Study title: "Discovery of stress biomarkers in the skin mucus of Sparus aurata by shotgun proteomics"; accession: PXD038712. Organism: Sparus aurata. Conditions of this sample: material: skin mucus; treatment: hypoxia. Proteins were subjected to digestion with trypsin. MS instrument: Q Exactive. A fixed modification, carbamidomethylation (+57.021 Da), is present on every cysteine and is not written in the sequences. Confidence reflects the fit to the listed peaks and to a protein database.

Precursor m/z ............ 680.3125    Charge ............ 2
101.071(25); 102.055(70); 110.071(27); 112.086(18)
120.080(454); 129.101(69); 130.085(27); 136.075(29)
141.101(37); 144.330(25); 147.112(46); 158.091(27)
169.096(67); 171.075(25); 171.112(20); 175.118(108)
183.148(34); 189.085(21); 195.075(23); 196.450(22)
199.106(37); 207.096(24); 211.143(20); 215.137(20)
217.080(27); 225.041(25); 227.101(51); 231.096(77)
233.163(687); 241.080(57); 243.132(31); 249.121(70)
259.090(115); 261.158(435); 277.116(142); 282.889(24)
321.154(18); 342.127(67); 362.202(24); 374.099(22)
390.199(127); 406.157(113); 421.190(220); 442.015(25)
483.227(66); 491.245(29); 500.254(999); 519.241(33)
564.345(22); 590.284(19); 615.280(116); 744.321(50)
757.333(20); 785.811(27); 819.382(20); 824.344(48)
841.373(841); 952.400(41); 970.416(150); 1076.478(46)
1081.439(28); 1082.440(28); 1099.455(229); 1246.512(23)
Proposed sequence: LFEEPEDPNNR
Confidence: 0.99
PTMs: none | Elemental formula: C58H86N16O22 | Monoisotopic mass: 1358.6103 Da | Error: +0.1 ppm | Bonds covered: 8 of 10 | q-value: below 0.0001 | Measured neutral mass: 1358.610 Da | Order taken from the database: P8-N10
Ions assigned:
y1	175.118
y4	500.254
y5	615.280
y6	744.321
y7	841.373
y7²⁺	421.190
y8	970.416
y9	1099.455
y10	1246.512
b2	261.158
b3	390.199
b4	519.241
y1-NH3	158.091
y4-NH3	483.227
y7-NH3	824.344
y8-H2O	952.400
y9-H2O	1081.439
a2	233.163
a3	362.202
a4	491.245
int EP-CO	199.106
int EP	227.101
int EE-CO	231.096
int EE-H2O	241.080
int FE-CO	249.121
int EE	259.090
int FE	277.116
int PED	342.127
int FEE	406.157
imm E	102.055
imm R-NH3	112.086
imm F	120.080
y9-H2O+i	1082.440